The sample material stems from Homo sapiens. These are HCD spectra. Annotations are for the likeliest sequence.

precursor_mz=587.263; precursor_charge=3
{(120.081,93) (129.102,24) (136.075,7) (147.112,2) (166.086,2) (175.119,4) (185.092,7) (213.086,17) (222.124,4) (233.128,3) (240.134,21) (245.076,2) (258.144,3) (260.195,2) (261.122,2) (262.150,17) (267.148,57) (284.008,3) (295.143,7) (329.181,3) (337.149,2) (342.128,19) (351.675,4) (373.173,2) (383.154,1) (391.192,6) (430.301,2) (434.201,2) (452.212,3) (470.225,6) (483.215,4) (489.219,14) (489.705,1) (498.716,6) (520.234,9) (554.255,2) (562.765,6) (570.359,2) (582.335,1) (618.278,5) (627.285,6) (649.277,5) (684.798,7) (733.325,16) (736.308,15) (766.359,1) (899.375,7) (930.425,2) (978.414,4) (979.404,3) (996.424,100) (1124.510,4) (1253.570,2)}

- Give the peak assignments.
  175.119 (y1), 262.150 (y2), 391.192 (y3), 520.234 (y4), 649.277 (y5), 736.308 (y6), 899.375 (y7), 996.424 (y8), 498.716 (y8^2+), 1124.510 (y9), 562.765 (y9^2+), 1253.570 (y10), 627.285 (y10^2+), 684.798 (y11^2+), 733.325 (y12^2+), 489.219 (y12^3+), 295.143 (b2), 978.414 (y8-H2O), 979.404 (y8-NH3), 554.255 (y9-NH3^2+), 618.278 (y10-H2O^2+), 267.148 (a2), 185.092 (int PD-CO), 213.086 (int PD), 233.128 (int PY-CO), 240.134 (int EK-H2O), 245.076 (int DE), 258.144 (int EK), 261.122 (int PY), 342.128 (int PDE), 373.173 (int DEK), 470.225 (int PDEK), 120.081 (F immonium), 136.075 (Y immonium)

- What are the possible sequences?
  FFPDEKPYSEEESR, 99%